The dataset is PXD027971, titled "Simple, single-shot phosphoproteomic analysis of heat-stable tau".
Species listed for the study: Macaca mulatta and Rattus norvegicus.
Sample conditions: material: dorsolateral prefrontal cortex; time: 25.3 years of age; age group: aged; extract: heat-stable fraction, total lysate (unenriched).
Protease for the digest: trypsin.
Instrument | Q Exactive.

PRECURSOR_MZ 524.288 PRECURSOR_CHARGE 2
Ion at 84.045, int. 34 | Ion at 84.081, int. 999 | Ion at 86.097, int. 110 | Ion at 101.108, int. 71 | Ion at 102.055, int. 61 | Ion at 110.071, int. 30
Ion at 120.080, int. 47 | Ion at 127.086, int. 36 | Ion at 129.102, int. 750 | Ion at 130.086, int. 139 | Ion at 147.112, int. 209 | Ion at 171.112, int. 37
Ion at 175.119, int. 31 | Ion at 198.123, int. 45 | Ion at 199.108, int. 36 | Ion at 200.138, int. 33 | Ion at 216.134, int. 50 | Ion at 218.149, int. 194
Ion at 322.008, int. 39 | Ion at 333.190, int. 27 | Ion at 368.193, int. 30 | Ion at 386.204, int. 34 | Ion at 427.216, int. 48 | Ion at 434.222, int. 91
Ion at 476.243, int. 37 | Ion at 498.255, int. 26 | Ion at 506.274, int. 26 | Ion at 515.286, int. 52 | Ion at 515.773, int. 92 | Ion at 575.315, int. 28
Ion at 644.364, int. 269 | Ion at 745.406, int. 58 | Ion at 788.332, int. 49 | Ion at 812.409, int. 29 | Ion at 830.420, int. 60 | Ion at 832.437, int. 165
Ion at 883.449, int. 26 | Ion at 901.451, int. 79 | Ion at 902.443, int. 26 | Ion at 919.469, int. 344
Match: KSSTPLSEAK
Probability correct: 0.99
Elemental formula: C44H78N12O17
Share of listed intensity explained: 91%
Bonds covered: 7 of 9
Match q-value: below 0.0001
Order not shown by the fragments: P5-L6, S7-E8
Annotation:
147.112 → y1
218.149 → y2
434.222 → y4
644.364 → y6
745.406 → y7
832.437 → y8
919.469 → y9
216.134 → b2
830.420 → b8
901.451 → b9
129.102 → y1-H2O
130.086 → y1-NH3
200.138 → y2-H2O
902.443 → y9-NH3
198.123 → b2-H2O
199.108 → b2-NH3
386.204 → b4-H2O
812.409 → b8-H2O
883.449 → b9-H2O
101.108 → a1
515.286 → parent-H2O(2+)
515.773 → parent-NH3(2+)
427.216 → int. PLSE
498.255 → int. PLSEA
84.045 → immonium E-H2O
84.081 → immonium K-NH3
86.097 → immonium L/I
102.055 → immonium E